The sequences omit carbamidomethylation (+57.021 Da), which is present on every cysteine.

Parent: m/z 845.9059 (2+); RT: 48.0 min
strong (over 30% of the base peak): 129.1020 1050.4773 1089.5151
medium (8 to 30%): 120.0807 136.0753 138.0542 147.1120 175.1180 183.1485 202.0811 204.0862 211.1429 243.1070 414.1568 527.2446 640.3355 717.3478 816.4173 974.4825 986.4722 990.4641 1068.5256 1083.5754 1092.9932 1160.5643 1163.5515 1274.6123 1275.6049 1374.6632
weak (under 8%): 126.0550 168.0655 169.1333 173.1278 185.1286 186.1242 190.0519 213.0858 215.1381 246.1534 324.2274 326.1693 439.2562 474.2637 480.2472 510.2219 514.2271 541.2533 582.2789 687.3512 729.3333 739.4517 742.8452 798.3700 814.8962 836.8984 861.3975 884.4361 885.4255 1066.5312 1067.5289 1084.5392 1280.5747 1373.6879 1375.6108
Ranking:
- VGIM[+15.9949]NADGTVNEEVAR	99%
Monoisotopic mass: 1689.7992 Da
Error: -1.2 ppm
Explained intensity: 26%
Bond coverage: 9 of 15
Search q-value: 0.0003
Source protein: Putative odorant binding protein 18 (OBP18, G8B1M3)
Species: Nasonia vitripennis
Order not shown by the fragments: V1-M4, G8-T9, N11-E12, E13-V14
Peak identities: 129.1020 [a2], 175.1180 [y1], 246.1534 [y2], 474.2637 [y4], 514.2271 [b5-NH3], 717.3478 [y6], 816.4173 [y7], 836.8984 [precursor-H2O 2+], 974.4825 [y9], 1089.5151 [y10], 1160.5643 [y11], 1274.6123 [y12], 1275.6049 [y12 isotope]

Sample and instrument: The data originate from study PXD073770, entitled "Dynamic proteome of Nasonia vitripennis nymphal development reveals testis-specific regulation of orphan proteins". In terms of species, the sample is from Nasonia vitripennis. Digested with trypsin. Source instrument: Q Exactive HF.